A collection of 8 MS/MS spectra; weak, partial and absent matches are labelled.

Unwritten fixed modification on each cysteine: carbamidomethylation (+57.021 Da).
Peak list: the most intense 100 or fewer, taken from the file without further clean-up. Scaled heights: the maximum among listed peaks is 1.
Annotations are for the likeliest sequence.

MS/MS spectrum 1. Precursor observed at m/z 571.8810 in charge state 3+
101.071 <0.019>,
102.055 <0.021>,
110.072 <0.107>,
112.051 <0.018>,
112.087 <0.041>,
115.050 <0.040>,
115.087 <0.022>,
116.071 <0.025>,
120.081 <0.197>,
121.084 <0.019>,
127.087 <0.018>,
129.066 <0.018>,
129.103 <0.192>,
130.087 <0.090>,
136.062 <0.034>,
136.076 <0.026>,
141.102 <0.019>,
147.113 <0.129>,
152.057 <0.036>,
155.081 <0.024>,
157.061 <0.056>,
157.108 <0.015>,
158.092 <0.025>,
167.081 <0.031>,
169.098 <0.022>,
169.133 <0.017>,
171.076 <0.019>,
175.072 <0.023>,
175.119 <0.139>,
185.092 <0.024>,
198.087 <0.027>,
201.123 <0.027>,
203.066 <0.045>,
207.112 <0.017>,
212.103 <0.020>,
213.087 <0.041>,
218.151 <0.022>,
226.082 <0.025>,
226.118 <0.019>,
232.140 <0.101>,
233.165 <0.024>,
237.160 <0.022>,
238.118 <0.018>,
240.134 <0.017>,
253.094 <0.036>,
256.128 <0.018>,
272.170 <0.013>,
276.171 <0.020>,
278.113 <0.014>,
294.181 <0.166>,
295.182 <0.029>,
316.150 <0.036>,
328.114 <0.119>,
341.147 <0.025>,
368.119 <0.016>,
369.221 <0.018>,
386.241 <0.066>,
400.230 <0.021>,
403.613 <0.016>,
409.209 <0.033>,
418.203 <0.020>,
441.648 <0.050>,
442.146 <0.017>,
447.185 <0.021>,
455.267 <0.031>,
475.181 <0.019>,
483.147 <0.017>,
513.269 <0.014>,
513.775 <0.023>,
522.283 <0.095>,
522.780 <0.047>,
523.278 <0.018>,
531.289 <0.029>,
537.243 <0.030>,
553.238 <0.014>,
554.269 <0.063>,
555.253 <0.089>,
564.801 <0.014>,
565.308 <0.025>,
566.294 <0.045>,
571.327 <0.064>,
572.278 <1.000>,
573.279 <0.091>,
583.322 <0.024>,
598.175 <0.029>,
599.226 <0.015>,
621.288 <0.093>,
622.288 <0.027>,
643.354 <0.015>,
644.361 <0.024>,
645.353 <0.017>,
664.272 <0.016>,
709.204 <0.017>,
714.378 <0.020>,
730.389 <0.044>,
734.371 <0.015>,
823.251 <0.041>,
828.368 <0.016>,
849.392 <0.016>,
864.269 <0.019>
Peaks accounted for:
mz,ion
120.081,imm F
129.103,y1-H2O
294.181,y2
147.113,y1
328.114,PDD internal
110.072,imm H
621.288,y5
130.087,y1-NH3
157.061,b2-H3PO4
441.648,b8-H3PO4(2+)
409.209,y3
295.182,y2 13C
622.288,y5 13C
276.171,y2-H2O
121.084,imm F 13C
101.071,imm Q
475.181,PDDF internal
442.146,b8-H3PO4(2+) 13C
483.147,DDDH internal
368.119,DDH internal
849.392,y7
734.371,y6
Assignment: SS[Phospho]QDDDHDIPDDFK
How sure: likely, 65%
Other contenders: S[Phospho]SQDDDHDIPDDFK [unlikely, 35%]
Localization is not certain.

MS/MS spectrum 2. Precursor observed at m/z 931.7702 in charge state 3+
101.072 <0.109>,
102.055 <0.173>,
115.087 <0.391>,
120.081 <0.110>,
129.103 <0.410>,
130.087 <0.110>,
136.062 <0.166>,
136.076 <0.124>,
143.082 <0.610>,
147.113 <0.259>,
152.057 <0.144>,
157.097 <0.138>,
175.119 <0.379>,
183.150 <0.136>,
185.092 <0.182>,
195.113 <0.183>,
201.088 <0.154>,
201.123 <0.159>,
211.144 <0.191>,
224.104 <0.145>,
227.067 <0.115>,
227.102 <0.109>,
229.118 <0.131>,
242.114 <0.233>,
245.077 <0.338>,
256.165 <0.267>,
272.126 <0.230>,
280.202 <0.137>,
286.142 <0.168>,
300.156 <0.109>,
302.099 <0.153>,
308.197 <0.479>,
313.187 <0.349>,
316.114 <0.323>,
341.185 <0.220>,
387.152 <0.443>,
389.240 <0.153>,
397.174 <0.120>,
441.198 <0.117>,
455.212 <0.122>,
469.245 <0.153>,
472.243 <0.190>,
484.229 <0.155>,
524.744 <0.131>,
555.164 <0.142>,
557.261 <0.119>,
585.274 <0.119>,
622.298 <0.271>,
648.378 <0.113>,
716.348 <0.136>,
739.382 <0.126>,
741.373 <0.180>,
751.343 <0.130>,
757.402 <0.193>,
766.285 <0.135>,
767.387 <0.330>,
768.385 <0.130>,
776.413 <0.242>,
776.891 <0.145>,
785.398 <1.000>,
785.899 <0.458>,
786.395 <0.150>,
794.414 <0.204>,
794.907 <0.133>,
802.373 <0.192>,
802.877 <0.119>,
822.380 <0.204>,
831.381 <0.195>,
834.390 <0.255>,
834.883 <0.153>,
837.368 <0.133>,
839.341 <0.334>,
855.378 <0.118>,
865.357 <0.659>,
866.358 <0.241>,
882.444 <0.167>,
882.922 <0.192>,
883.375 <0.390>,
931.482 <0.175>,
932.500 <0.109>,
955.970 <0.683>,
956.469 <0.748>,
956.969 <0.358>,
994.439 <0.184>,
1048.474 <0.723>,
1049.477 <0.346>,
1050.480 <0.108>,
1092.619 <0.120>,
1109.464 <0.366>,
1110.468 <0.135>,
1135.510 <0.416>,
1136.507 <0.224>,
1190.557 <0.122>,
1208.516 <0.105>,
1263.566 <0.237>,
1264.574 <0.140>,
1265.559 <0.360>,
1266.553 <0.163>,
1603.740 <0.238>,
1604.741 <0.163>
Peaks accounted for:
mz,ion
785.398,b8-H3PO4
956.469,y18(2+) 13C
1048.474,y9
955.970,y18(2+)
865.357,b8-H2O
308.197,PPL internal
1135.510,y10
883.375,b8
175.119,y1
956.969,y18(2+) 13C2
1049.477,y9 13C
622.298,y5
866.358,b8-H2O 13C
1603.740,y15
1263.566,y11
242.114,PSG internal
1136.507,y10 13C
341.185,PSGV internal
822.380,y7
802.373,y15(2+)
102.055,imm E
882.444,b9-H3PO4
1604.741,y15 13C
484.229,b5-H3PO4
469.245,PSGVQ internal
786.395,b8-H3PO4 13C
224.104,PSG-H2O internal
1264.574,y11 13C
766.285,b7-H2O
524.744,y9(2+)
751.343,y6
1190.557,b11
585.274,b6-H3PO4
802.877,y15(2+) 13C
855.378,a8
101.072,imm Q
1050.480,y9 13C2
Assignment: NGRS[Phospho]STTVPPLPSGVQSPEAESTMQR
How sure: possible, 45%
Other contenders: NGRSS[Phospho]TTVPPLPSGVQSPEAESTMQR [possible, 40%]; NGRSST[Phospho]TVPPLPSGVQSPEAESTMQR [unlikely, 10%]
Localization is not certain.

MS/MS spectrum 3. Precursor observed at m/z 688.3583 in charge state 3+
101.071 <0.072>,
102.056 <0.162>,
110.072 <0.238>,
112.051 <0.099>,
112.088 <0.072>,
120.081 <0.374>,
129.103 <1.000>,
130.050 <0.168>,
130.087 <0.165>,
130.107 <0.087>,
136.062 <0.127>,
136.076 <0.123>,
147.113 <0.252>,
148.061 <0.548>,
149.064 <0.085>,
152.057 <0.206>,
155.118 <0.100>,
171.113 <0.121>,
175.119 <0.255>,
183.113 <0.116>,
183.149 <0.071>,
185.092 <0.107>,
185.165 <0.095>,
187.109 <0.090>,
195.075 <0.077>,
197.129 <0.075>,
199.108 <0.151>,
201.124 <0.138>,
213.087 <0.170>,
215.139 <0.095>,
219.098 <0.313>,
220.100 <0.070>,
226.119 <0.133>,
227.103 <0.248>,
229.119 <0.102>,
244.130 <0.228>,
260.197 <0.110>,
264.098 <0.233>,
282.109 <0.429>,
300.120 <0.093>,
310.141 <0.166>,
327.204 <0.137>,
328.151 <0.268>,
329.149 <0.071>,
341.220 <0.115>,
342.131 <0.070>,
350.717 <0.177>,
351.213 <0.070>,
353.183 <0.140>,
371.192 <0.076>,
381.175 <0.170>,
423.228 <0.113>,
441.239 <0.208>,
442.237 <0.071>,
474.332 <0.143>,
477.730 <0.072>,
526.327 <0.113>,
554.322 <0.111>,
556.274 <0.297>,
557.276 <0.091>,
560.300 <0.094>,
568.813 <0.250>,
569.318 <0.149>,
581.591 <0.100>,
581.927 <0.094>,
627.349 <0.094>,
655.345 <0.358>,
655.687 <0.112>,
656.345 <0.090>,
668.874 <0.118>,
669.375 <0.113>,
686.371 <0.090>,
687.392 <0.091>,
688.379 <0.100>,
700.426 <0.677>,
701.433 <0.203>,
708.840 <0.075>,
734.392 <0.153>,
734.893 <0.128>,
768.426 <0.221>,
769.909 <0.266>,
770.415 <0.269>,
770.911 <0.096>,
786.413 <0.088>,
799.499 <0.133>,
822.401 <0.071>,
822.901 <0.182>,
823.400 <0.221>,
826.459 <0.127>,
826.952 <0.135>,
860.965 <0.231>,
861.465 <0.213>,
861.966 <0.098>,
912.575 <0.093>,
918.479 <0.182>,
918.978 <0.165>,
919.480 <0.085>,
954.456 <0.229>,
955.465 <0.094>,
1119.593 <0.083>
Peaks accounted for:
mz,ion
129.103,y1-H2O
700.426,y6
147.113,y1
954.456,b9-H3PO4
701.433,y6 13C
350.717,y6(2+)
213.087,b2-H2O
130.050,b1
130.087,y1-NH3
102.056,a1
474.332,y4
799.499,y7
260.197,y2
955.465,b9-H3PO4 13C
300.120,b3-H3PO4
912.575,y8
130.107,y1-H2O 13C
477.730,b9-H3PO4(2+)
Assignment: [Acetyl]-STS[Phospho]VPTKNDVLVPETLLK
How sure: unlikely, 35%
Other contenders: [Acetyl]-S[Phospho]TSVPTKNDVLVPETLLK [unlikely, 25%]; [Acetyl]-ST[Phospho]SVPTKNDVLVPETLLK [unlikely, 20%]; [Acetyl]-STSVPT[Phospho]KNDVLVPETLLK [unlikely, 20%]
Localization is not certain.

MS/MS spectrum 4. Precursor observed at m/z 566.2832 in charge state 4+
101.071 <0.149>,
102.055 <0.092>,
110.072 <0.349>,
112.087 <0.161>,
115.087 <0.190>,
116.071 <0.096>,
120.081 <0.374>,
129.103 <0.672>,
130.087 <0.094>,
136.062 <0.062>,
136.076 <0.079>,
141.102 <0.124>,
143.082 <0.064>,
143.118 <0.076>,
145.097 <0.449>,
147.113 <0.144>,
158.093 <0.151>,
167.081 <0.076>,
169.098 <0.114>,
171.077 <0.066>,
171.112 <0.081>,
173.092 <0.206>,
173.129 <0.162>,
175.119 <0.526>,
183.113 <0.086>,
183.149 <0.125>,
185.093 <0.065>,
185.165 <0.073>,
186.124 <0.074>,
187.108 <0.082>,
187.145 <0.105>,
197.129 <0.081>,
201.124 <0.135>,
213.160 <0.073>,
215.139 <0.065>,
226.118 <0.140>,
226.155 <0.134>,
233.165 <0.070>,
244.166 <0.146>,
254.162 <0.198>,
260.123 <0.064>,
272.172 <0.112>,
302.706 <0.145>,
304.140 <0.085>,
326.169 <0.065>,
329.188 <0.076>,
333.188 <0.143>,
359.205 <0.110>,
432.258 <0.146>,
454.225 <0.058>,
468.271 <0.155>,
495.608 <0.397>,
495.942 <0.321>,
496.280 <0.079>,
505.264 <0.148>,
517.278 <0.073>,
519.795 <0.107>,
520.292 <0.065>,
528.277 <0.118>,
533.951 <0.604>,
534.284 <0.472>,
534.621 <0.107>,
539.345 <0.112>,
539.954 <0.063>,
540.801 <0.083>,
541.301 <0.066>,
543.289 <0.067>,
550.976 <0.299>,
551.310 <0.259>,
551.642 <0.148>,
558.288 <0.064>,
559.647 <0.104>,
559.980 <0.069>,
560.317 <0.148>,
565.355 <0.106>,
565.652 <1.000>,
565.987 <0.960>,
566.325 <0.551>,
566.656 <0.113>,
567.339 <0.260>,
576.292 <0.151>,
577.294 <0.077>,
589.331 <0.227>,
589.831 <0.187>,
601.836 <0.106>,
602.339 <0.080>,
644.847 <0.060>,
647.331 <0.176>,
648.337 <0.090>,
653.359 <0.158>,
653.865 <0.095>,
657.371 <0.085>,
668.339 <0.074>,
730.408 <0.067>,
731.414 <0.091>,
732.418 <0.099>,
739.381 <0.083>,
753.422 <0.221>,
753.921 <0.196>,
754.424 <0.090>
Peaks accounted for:
mz,ion
175.119,y1
110.072,imm H
254.162,b2
112.087,imm R-NH3
158.093,y1-NH3
101.071,imm Q
560.317,y5
432.258,y4
333.188,y3
657.371,y6
329.188,y6(2+)
543.289,y5-NH3
454.225,b4-H3PO4
Assignment: RPS[Phospho]MLVSQSSHLTTPQVASR
How sure: probable, 90%
Formula: C91H157N30O33PS
Theoretical neutral mass: 2261.0988 Da
Matched intensity: 13%
Cleavages seen: 6 of 19
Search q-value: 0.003
Order not shown by the fragments: R1-P2, S3-T14, A18-S19

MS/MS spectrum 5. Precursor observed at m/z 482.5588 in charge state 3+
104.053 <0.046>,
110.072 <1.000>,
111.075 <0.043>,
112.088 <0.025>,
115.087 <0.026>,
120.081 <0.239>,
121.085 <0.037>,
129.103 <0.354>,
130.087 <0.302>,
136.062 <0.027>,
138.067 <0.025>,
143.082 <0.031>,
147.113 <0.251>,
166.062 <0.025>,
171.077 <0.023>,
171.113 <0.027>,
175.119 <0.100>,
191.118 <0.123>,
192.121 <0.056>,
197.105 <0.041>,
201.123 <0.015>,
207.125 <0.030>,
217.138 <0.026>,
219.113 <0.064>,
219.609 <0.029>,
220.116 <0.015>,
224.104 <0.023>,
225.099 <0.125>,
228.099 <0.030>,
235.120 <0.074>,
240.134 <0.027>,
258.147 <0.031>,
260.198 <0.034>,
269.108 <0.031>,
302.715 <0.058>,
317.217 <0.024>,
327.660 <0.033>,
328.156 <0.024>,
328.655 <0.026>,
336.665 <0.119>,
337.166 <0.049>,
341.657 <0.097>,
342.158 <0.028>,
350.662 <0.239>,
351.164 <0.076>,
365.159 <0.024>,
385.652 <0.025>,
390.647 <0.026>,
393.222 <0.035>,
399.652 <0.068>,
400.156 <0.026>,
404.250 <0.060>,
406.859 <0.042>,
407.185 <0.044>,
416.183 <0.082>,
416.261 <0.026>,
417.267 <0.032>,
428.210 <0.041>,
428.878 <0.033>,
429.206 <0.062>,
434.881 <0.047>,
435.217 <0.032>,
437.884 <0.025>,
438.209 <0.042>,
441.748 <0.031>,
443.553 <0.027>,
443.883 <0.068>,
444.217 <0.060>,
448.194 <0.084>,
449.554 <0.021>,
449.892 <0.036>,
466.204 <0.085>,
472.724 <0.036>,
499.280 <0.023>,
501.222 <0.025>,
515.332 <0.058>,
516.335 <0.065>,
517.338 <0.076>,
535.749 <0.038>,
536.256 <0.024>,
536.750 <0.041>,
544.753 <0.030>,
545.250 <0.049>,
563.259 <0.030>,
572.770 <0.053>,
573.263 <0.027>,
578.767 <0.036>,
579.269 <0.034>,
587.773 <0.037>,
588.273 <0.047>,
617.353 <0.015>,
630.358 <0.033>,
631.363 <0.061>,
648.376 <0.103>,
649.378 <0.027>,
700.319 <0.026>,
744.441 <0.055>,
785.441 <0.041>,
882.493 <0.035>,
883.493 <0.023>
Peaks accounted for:
mz,ion
110.072,imm H
129.103,y1-H2O
130.087,y1-NH3
147.113,y1
350.662,b7-H3PO4(2+)
225.099,b2
648.376,y6
466.204,b5-H3PO4
416.183,b8-H3PO4(2+)
351.164,b7-H3PO4(2+) 13C
517.338,y5
235.120,PH internal
399.652,b7(2+)
404.250,y4
104.053,imm M
111.075,imm H 13C
197.105,a2
785.441,y7
472.724,b9-H3PO4(2+)
393.222,y7(2+)
882.493,y8
260.198,y2
630.358,y6-H2O
441.748,y8(2+)
258.147,LSG internal
269.108,HM internal
544.753,b11-H3PO4(2+)
563.259,b6-H3PO4
207.125,PH-CO internal
649.378,y6 13C
240.134,LSG-H2O internal
171.113,GL internal
700.319,b7-H3PO4
390.647,b7-H2O(2+)
400.156,b7(2+) 13C
365.159,b4-H2O
317.217,y3
883.493,y8 13C
201.123,LS internal
Assignment: HSAST[Phospho]PHMLSGLK
How sure: possible, 50%
Other contenders: HSAS[Phospho]TPHMLSGLK [possible, 45%]
Localization is not certain.

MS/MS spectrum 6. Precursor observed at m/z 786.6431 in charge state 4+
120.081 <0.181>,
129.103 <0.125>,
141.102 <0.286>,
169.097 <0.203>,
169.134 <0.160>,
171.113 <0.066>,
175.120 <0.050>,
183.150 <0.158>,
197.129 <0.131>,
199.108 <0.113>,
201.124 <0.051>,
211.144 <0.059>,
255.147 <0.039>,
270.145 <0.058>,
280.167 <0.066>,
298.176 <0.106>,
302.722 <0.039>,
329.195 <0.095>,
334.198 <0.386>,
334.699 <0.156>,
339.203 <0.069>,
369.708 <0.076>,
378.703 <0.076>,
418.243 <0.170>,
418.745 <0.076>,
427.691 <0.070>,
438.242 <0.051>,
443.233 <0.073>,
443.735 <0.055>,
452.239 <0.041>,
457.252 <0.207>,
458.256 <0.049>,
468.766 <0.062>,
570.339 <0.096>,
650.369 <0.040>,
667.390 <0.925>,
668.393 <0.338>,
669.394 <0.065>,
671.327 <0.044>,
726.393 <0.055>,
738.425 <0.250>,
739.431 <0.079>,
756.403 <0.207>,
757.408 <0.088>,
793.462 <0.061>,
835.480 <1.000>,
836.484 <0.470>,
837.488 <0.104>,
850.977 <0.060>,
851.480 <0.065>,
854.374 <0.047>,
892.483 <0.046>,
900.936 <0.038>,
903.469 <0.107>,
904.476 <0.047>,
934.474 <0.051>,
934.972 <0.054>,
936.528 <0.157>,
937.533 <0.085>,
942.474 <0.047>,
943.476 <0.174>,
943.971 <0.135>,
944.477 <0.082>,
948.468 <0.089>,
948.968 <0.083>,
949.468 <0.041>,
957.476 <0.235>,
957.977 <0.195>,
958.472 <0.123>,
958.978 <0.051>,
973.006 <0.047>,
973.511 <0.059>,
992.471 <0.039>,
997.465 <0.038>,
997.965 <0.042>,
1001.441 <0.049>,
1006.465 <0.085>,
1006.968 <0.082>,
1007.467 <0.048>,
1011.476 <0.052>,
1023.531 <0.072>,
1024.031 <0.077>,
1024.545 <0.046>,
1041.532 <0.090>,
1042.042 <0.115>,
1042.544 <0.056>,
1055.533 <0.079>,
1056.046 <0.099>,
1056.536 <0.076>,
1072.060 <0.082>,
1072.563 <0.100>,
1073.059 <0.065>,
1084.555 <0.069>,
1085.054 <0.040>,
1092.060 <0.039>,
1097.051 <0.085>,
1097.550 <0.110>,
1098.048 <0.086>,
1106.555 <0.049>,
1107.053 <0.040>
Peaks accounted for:
mz,ion
835.480,y8
667.390,y6
836.484,y8 13C
334.198,y6(2+)
668.393,y6 13C
141.102,PA-CO internal
738.425,y7
957.476,b17-H3PO4(2+)
457.252,y4
756.403,b7-H3PO4
169.097,PA internal
957.977,b17-H3PO4(2+) 13C
120.081,imm F
418.243,y8(2+)
169.134,PV-CO internal
183.150,LP-CO internal
936.528,y9
334.699,y6(2+) 13C
197.129,PV internal
958.472,b17-H3PO4(2+) 13C2
199.108,b2-NH3
903.469,b8-H3PO4
298.176,PSL internal
837.488,y8 13C2
1072.563,y20(2+) 13C
570.339,y5
329.195,y3
757.408,b7-H3PO4 13C
937.533,y9 13C
1006.465,b17(2+)
1072.060,y20(2+)
1006.968,b17(2+) 13C
739.431,y7 13C
1055.533,b19-H3PO4(2+)
1024.031,y19(2+) 13C
378.703,b7-H3PO4(2+)
418.745,y8(2+) 13C
1023.531,y19(2+)
427.691,b7(2+)
339.203,PIQ internal
280.167,PSL-H2O internal
669.394,y6 13C2
1073.059,y20(2+) 13C2
851.480,y16(2+) 13C
468.766,y9(2+)
793.462,y15(2+)
850.977,y16(2+)
211.144,LP internal
973.511,y18(2+) 13C
270.145,TPA internal
201.124,VT internal
958.978,b17-H3PO4(2+) 13C3
175.120,y1
1001.441,b8
458.256,y4 13C
1007.467,b17(2+) 13C2
904.476,b8-H3PO4 13C
973.006,y18(2+)
854.374,b7
997.965,b17-H2O(2+) 13C
452.239,b8-H3PO4(2+)
650.369,y6-NH3
255.147,y2-NH3
900.936,b16-H3PO4(2+)
997.465,b17-H2O(2+)
Assignment: KSS[Phospho]RVTDFPTEDDRPSLPVTPAPIQGPR
How sure: possible, 40%
Other contenders: KS[Phospho]SRVTDFPTEDDRPSLPVTPAPIQGPR [unlikely, 35%]; KSSRVT[Phospho]DFPTEDDRPSLPVTPAPIQGPR [unlikely, 20%]
Localization is not certain.

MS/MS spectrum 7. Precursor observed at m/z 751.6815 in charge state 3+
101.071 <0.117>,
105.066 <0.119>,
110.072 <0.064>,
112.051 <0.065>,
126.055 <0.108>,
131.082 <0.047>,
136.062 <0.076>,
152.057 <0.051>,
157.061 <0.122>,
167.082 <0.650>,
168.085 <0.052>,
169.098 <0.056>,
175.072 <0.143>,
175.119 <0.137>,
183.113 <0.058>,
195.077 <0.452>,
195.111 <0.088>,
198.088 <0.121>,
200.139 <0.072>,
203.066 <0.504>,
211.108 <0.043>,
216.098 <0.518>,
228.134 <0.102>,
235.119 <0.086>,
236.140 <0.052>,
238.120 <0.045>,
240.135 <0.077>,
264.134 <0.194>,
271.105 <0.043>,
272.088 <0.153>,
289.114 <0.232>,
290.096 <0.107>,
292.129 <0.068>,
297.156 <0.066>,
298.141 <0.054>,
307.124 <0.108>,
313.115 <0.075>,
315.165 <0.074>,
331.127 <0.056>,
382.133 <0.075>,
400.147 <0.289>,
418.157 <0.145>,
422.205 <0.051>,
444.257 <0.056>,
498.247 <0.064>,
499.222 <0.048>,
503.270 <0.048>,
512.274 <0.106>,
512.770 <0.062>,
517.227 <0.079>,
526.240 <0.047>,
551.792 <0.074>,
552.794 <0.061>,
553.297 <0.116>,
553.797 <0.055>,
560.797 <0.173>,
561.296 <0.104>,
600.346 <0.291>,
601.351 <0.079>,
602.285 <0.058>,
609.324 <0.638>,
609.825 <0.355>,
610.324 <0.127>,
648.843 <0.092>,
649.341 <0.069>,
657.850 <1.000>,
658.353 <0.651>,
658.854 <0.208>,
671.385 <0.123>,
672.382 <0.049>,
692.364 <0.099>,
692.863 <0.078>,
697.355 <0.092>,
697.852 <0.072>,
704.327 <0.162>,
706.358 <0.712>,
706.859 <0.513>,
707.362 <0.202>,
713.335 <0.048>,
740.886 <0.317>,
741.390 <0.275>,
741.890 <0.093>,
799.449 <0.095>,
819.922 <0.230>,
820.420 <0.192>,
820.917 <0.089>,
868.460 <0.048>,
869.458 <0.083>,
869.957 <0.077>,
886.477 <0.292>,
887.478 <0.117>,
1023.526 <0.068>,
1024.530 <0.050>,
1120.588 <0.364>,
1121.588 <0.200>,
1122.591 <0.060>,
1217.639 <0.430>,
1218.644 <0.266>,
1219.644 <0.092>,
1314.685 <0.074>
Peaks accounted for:
mz,ion
657.850,y13(2+)
658.353,y13(2+) 13C
609.324,y12(2+)
216.098,SQ internal
203.066,b2
1217.639,y12
1120.588,y11
609.825,y12(2+) 13C
740.886,y15-H3PO4(2+)
886.477,y9
600.346,y6
400.147,b4-H2O
741.390,y15-H3PO4(2+) 13C
1218.644,y12 13C
819.922,y17-H3PO4(2+)
658.854,y13(2+) 13C2
1121.588,y11 13C
820.420,y17-H3PO4(2+) 13C
560.797,y11(2+)
272.088,b3-H2O
418.157,b4
175.072,a2
175.119,y1
610.324,y12(2+) 13C2
671.385,y7
198.088,SQ-H2O internal
887.478,y9 13C
101.071,imm Q
290.096,b3
512.274,y10(2+)
561.296,y11(2+) 13C
228.134,QV internal
692.364,y14-H3PO4(2+)
799.449,y8
741.890,y15-H3PO4(2+) 13C2
648.843,y13-H2O(2+)
1219.644,y12 13C2
820.917,y17-H3PO4(2+) 13C2
195.111,PP internal
235.119,PH internal
869.458,y9-NH3
517.227,b5
601.351,y6 13C
692.863,y14-H3PO4(2+) 13C
313.115,DSQ-H2O internal
1314.685,y13
315.165,SQV internal
551.792,y11-H2O(2+)
200.139,QV-CO internal
649.341,y13-H2O(2+) 13C
1023.526,y10
297.156,QAP internal
110.072,imm H
1122.591,y11 13C2
331.127,DSQ internal
169.098,AP internal
1024.530,y10 13C
672.382,y7 13C
499.222,b5-H2O
868.460,y9-H2O
503.270,y10-H2O(2+)
Assignment: SDSQVSAPS[Phospho]PPPHSQAPGGLTR
How sure: confident, 99%
Formula: C91H146N29O36P
Theoretical neutral mass: 2252.0223 Da
Matched intensity: 68%
Cleavages seen: 13 of 21
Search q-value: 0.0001
Order not shown by the fragments: S1-D2, S6-S9, P17-T21

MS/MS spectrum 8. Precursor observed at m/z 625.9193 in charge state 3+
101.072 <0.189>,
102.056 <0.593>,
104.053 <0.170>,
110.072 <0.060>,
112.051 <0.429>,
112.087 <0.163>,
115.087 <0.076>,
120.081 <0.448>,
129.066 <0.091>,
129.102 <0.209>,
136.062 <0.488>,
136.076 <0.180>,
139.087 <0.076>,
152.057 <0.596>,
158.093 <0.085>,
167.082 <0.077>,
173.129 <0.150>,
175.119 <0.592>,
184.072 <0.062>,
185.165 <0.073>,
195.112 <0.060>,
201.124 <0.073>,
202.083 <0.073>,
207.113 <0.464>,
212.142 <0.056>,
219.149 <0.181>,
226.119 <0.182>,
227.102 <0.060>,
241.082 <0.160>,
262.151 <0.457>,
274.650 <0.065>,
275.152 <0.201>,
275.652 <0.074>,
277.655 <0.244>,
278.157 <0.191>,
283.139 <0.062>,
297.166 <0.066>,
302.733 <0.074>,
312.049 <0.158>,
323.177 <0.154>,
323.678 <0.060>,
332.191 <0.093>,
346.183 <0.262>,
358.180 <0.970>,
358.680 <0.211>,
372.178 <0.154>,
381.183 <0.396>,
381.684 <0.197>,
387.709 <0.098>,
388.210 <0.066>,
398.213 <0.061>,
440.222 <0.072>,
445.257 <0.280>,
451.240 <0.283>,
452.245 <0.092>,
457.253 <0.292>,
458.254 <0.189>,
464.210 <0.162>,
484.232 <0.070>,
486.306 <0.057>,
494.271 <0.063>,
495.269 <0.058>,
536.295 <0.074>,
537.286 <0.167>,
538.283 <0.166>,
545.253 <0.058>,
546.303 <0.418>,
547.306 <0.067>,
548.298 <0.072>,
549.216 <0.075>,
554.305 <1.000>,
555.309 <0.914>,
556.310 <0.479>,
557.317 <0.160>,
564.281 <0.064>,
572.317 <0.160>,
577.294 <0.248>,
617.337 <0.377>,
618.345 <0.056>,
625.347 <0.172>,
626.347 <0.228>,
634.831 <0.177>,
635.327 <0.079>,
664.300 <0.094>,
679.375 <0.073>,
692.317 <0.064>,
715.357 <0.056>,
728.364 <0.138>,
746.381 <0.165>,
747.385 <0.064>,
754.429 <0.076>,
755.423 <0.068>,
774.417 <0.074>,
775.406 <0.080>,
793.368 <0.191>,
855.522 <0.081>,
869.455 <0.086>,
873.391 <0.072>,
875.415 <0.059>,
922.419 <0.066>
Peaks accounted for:
mz,ion
102.056,imm E
175.119,y1
120.081,imm F
546.303,y5
617.337,y6
445.257,y4
346.183,y3
219.149,a2
746.381,y7
112.087,imm R-NH3
728.364,y7-H2O
158.093,y1-NH3
547.306,y5 13C
747.385,y7 13C
875.415,y8
618.345,y6 13C
Assignment: VFNDS[Phospho]DNEEEATVNGR
How sure: confident, 99%
Formula: C72H111N22O35P
Theoretical neutral mass: 1874.7320 Da
Matched intensity: 21%
Cleavages seen: 7 of 15
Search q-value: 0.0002
Order not shown by the fragments: V1-E8, N14-G15

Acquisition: The origin of the sample is Neurospora crassa. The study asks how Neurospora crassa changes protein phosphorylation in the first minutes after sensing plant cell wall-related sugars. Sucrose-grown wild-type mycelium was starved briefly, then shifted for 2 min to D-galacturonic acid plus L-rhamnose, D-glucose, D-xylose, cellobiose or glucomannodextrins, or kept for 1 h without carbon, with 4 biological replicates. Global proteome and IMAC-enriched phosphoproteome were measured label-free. Protease for the digest: trypsin. Data were collected on Q Exactive.